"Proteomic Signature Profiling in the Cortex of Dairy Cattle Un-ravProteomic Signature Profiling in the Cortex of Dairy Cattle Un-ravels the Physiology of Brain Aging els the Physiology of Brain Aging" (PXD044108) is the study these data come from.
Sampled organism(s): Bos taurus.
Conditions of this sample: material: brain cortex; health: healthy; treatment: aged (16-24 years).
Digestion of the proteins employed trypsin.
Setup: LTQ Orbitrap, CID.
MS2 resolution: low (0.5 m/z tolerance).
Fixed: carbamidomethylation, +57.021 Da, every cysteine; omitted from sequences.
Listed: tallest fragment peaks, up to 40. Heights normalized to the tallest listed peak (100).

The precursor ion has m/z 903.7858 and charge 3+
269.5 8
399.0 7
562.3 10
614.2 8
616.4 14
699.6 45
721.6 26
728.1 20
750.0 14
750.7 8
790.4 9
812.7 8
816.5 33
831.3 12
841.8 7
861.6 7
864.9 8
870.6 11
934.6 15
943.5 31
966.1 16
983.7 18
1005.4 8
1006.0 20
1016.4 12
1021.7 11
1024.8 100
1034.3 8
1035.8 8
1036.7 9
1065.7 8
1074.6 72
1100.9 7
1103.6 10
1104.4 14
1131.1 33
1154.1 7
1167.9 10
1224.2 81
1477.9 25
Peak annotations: 699.6 y6, 1103.6 y9 +CDE, 616.4 y10²⁺ +K, 721.6 y12²⁺ +PL, 750.0 y13²⁺ +G, 1024.8 y17²⁺, 1074.6 y18²⁺ +V, 1131.1 y19²⁺ +L, 1224.2 y20²⁺ +W, 816.5 y20³⁺, 562.3 b4, 1006.0 b16²⁺, 1167.9 b19²⁺ +PIL, 934.6 y16-H2O²⁺, 943.5 y8 or y16²⁺, 1016.4 y17-H2O²⁺ or y17-NH3²⁺
Leading candidate: YVWLVYEQ(+0.98)EGPLKCDEPILSNR
Estimated confidence: fairly high, 85%
Modifications: deamidation on Q8
Share of listed intensity explained: 67%
Cleavages seen: 10 of 21
From protein: Phosphatidylethanolamine-binding protein 1 (PEBP1, P13696)
Residues whose order the peaks leave open: Y1-V2, Y6-E9, P11-L12, C14-E16, P17-L19, S20-R22